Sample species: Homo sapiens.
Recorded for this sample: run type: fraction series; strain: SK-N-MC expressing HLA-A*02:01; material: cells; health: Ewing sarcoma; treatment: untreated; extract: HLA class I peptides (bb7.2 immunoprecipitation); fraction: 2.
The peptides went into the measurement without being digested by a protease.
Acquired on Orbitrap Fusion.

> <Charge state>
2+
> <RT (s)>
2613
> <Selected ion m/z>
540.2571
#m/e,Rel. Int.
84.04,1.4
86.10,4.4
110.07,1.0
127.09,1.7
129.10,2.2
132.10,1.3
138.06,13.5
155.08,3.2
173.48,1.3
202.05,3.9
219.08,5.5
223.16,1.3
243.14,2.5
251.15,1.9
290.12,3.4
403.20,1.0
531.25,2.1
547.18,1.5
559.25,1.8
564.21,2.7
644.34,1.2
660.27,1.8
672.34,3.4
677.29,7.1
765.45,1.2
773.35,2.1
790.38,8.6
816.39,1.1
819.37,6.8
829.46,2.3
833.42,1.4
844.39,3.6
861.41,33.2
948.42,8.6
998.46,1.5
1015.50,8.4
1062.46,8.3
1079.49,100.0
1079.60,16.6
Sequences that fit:
1. ATDRDLM[Oxidation]EL	90%
Modifications: oxidation on M7
Elemental formula: C43H74N12O18S
Calculated mass: 1078.4965 Da
Error: +2.9 ppm
Share of listed intensity explained: 13%
Protein's organism: Homo sapiens
Precursor neutral mass: 1078.500 Da
Assigned peaks:
m/z 948.42: b8
m/z 819.37: b7
m/z 86.10: imm L/I
m/z 672.34: b6
m/z 155.08: b2-H2O
m/z 243.14: y2-H2O
m/z 531.25: p-H2O²⁺
m/z 559.25: b5
m/z 84.04: imm E-H2O
m/z 132.10: y1
m/z 644.34: a6